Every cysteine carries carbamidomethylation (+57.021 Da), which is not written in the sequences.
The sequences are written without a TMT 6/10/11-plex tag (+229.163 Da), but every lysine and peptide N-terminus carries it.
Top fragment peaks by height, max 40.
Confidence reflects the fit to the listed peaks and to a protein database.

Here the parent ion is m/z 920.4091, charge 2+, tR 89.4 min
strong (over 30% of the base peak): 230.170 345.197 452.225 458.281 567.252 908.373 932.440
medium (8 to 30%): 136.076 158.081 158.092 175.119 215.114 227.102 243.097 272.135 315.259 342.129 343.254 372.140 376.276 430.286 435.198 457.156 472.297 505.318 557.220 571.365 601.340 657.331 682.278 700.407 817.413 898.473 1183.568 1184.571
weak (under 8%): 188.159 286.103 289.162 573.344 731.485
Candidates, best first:
#1 LEETDDPEDDYGGR	99%
Modifications: only the fixed ones
Molecular formula: C73[13C]4H115N18[15N]O33
Mass error: +1.5 ppm
Matched intensity: 67%
Precursor neutral mass: 1838.804 Da
Peak assignments: 230.170 (whole tag); 452.225 (y4); 908.373 (y8); 932.440 (b6); 567.252 (y5); 175.119 (y1); 457.156 (int(DDPE)); 472.297 (b2); 817.413 (b5); 343.254 (b1); 158.092 (y1-NH3); 315.259 (a1); 342.129 (int(DPE)); 601.340 (b3); 272.135 (y3-NH3); 435.198 (y4-NH3); 136.076 (immonium Y); 227.102 (int(PE)); 682.278 (y6); 215.114 (y2-NH3); 573.344 (a3); 289.162 (y3)

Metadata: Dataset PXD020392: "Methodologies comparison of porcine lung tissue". In terms of species, the sample is from Sus scrofa domesticus. Experimental condition: material: lung tissue; tmt mix: control and hydrogen sulfide inhalation lung samples; fraction: fraction 4. Cleavage enzyme: trypsin. How were the spectra acquired? On Orbitrap Fusion Lumos, using HCD.